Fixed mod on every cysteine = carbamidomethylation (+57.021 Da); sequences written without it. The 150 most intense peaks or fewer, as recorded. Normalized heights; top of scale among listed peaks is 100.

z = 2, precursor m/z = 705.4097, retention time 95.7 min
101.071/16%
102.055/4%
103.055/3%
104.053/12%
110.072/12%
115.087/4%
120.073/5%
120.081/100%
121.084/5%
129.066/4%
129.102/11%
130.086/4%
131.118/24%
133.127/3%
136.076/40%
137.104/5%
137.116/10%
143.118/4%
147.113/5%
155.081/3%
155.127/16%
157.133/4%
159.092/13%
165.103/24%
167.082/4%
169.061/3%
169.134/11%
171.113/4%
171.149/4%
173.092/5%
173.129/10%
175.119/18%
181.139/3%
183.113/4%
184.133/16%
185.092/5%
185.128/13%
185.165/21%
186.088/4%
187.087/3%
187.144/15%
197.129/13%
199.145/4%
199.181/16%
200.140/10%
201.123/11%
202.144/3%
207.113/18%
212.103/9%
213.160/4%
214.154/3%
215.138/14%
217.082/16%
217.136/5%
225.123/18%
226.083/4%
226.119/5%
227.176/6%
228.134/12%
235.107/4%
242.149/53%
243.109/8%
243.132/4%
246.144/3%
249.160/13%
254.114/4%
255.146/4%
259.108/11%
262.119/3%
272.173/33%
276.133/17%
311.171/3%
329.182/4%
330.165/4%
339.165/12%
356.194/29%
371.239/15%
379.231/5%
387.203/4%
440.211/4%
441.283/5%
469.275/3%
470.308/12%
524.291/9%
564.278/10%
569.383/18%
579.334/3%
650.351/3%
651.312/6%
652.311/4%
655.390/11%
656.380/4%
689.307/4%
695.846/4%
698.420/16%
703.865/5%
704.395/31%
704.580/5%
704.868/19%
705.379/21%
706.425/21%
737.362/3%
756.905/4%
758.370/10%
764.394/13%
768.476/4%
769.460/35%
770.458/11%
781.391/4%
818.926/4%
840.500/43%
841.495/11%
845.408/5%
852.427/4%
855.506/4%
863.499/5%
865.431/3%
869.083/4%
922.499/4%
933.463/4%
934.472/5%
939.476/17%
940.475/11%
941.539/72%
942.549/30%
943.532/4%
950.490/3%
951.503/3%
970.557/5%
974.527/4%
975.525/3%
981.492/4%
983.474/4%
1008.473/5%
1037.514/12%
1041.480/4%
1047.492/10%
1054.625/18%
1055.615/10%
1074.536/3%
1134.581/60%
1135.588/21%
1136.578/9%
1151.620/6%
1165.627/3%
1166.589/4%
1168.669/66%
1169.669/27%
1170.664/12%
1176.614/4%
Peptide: LQNLTAAEVVVPR
How sure: almost certain, 99%
Other candidates: -
Mods: none | Monoisotopic mass: 1408.8038 Da | Mass error: +0.7 ppm | Bond coverage: 11 of 12 | From protein: Insulin-like growth factor 2 mRNA-binding protein 1 (IGF2BP1, Q9NZI8) | Position in protein: 513-525 | Protein's organism: Homo sapiens | Precursor neutral mass: 1408.805 Da | Order not fixed by the main ion series: L1-Q2
Peak assignments:
* 101.071 = imm Q
* 102.055 = imm E
* 175.119 = y1
* 214.154 = a2
* 225.123 = b2-NH3
* 242.149 = b2
* 255.146 = y2-NH3
* 272.173 = y2
* 311.171 = internal NLT-H2O
* 329.182 = internal NLT
* 339.165 = b3-NH3
* 356.194 = b3
* 371.239 = y3
* 441.283 = a4
* 469.275 = b4
* 470.308 = y4
* 569.383 = y5
* 698.420 = y6
* 769.460 = y7
* 770.458 = y7 13C
* 840.500 = y8
* 841.495 = y8 13C
* 922.499 = b9-H2O
* 941.539 = y9
* 942.549 = y9 13C
* 1054.625 = y10
* 1168.669 = y11
* 1169.669 = y11 13C
* 1170.664 = y11 13C2

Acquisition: Species: Homo sapiens. Conditions of this sample: material: cultured cells; method: SILAC triplex (light, medium, heavy), Q Exactive HCD DDA; mixed cell types: embryonic stem cells, embryonic stem cell-derived MSC, bone marrow-derived MSC; extract: cytosolic protein fraction; fraction: 5. How were the ions fragmented? By HCD.